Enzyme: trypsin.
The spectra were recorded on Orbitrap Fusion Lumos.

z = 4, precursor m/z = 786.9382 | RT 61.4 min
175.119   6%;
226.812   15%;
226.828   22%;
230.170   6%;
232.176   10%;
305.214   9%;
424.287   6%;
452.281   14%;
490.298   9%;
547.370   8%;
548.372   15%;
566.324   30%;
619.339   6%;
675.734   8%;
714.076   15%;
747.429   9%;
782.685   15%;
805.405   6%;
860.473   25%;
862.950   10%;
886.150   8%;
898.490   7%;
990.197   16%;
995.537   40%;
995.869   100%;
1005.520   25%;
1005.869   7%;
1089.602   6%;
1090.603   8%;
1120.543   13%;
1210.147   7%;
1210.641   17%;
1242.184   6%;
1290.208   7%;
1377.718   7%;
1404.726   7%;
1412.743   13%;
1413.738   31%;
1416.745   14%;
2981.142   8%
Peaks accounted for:
- y1, 175.119
- whole tag, 305.214
- a1, 424.287
- b1, 452.281
- y4, 490.298
- b2, 566.324
- y5, 619.339
- b10 3+, 675.734
- b11 3+, 714.076
- parent-NH3 4+, 782.685
- y7, 805.405
- y18 3+, 860.473
- y13 2+, 862.950
- y19 3+, 898.490
- y9, 1005.520
- y10, 1120.543
- y18 2+, 1290.208
Leading candidate: [TMTpro]-FNPPK[TMTpro]VEGK[TMTpro]DDVTGEELTTR
Confidence in the match: good
Other possibilities: none found
PTMs: a TMTpro tag on the N-terminus, a TMTpro tag on K5 and a TMTpro tag on K9
Monoisotopic mass: 3143.7284 Da
Measured neutral mass: 3143.724 Da
Order not shown by the fragments: P3-E7, G8-D10, V12-T13, G14-E15, L17-T19